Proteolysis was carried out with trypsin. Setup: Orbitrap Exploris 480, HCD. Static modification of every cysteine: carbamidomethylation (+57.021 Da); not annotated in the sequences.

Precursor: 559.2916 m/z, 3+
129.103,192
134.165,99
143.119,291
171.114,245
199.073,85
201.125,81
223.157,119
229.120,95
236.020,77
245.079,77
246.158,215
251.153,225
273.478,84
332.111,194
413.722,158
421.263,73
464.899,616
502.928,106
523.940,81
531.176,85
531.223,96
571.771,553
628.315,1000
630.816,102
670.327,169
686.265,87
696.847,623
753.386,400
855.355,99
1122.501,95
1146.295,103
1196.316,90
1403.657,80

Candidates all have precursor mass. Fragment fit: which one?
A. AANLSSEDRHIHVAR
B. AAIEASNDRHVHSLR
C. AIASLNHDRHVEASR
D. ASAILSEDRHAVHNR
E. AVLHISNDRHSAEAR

The peptide is AVLHISNDRHSAEAR (E). Looking at matched b and y ions, we get 1 for A, 0 for B, 0 for C, 0 for D and 9 for E.

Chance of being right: 0.99
Ion assignments: 143.12 is a2; 171.11 is b2; 201.13 is int(IS); 223.16 is int(LH-CO); 246.16 is y2; 251.15 is int(LH); 413.72 is y7(2+); 421.26 is b4; 464.90 is y12(3+); 571.77 is y10(2+); 628.32 is y11(2+); 670.33 is y6; 696.85 is y12(2+); 753.39 is y13(2+)